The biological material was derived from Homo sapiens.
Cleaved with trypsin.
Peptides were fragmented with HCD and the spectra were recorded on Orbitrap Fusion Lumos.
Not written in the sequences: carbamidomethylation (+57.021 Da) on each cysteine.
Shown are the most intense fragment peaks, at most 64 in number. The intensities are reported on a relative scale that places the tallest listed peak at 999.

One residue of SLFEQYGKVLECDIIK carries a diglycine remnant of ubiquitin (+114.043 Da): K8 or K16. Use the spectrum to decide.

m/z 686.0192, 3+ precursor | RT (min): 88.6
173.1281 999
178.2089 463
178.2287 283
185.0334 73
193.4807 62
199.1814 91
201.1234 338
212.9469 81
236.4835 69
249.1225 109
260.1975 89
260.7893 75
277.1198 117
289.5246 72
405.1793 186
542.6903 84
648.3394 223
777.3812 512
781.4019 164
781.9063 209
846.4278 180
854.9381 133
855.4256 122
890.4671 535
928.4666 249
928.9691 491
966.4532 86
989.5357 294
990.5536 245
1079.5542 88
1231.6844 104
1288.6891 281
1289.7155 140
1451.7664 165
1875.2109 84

Evidence: y_6+ at 777.3812, y_7+ at 890.4671 and y_8+ at 989.5357. Fits K8. Does not fit K16. The modification is located at K8, i.e. SLFEQYGK[+114.0429]VLECDIIK.

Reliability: very strong, 99%
Peak identities:
a_2+	173.1281
b_2+	201.1234
internal-FE-CO	249.1225
y_2+	260.1975
internal-FE	277.1198
internal-FEQ	405.1793
y_5+	648.3394
y_6+	777.3812
y_12-H2O++	781.4019
y_12-NH3++	781.9063
y_13-NH3++	846.4278
y_13++	854.9381
y_7+	890.4671
y_14++	928.4666
y_14++ isotope	928.9691
y_8+	989.5357
y_9+	1231.6844
y_10+	1288.6891
y_11+	1451.7664